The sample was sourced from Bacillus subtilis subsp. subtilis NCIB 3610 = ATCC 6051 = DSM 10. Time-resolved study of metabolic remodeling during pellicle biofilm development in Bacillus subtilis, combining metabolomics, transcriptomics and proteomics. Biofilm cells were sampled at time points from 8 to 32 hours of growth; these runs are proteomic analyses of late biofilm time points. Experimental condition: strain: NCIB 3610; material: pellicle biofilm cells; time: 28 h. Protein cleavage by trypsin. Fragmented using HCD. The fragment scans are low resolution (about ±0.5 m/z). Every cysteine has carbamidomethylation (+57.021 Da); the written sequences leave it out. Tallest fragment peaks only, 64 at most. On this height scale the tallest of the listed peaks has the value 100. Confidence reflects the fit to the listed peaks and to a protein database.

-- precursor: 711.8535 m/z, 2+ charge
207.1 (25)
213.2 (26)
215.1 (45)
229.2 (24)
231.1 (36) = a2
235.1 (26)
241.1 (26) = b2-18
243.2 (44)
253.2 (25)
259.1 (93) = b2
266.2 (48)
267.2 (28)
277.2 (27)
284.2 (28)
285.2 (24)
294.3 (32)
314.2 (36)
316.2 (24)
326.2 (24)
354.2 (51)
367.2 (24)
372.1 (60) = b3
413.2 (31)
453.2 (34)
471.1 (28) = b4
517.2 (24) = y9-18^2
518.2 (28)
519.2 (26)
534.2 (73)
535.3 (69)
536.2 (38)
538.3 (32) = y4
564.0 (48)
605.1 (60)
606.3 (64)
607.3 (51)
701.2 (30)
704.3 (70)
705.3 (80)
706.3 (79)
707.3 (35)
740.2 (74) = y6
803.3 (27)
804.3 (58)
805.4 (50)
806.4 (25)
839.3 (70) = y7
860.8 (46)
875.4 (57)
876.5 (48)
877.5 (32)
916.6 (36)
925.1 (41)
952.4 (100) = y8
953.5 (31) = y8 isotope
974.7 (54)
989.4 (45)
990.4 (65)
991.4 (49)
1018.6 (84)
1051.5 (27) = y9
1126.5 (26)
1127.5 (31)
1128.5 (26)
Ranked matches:
1. EELVLVSDDEFK	0.99
Matched intensity: 22%; Source protein: Nucleotide-binding protein BSU11020 (yitK, O06746); Protein's organism: Bacillus subtilis; Precursor neutral mass: 1421.692 Da; Stretches of unproven order: S7-D8, D9-K12